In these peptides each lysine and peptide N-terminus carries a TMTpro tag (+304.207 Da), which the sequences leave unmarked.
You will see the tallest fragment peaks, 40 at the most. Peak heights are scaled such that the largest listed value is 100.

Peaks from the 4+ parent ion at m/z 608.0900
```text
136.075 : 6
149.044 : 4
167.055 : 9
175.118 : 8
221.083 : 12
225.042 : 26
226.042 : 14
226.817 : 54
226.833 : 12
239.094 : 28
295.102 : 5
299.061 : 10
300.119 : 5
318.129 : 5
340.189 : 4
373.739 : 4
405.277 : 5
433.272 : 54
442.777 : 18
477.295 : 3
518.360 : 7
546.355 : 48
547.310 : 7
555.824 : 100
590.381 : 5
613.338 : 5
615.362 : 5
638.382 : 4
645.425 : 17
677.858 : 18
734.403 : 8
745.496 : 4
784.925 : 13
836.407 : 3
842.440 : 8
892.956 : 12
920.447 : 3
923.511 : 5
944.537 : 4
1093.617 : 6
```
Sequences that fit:
1. QLVTDTLEDPEIRPMVLR (firm, 99%)
Modifications: only the fixed ones
Formula: C100[13C]7H182N26[15N]2O33S
Calculated monoisotopic mass: 2428.3320 Da
Cleavages seen: 12 of 17
Precursor neutral mass: 2428.331 Da
Order taken from the database: P10-E11, I12-R13, P14-L17
Labelled peaks:
175.118 → y1
300.119 → internal-TDT-H2O
318.129 → internal-TDT
405.277 → a1
433.272 → b1
442.777 → y7(2+)
518.360 → a2
546.355 → b2
547.310 → y9-NH3(2+)
555.824 → y9(2+)
613.338 → y10(2+)
615.362 → y5
645.425 → b3
677.858 → y11(2+)
734.403 → y12(2+)
784.925 → y13(2+)
842.440 → y14(2+)
892.956 → y15(2+)
944.537 → b6-H2O
1093.617 → y9-NH3

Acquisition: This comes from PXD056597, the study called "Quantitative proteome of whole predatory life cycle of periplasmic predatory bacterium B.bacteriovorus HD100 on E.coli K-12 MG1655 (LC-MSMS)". The origin of the sample is Bdellovibrio bacteriovorus HD100. Sample details: strain: HD100 and K-12 MG1655; material: cell pellet; genotype: wild type; medium: Ca/HEPES buffer. Protease: trypsin. The data come from Orbitrap Fusion Lumos.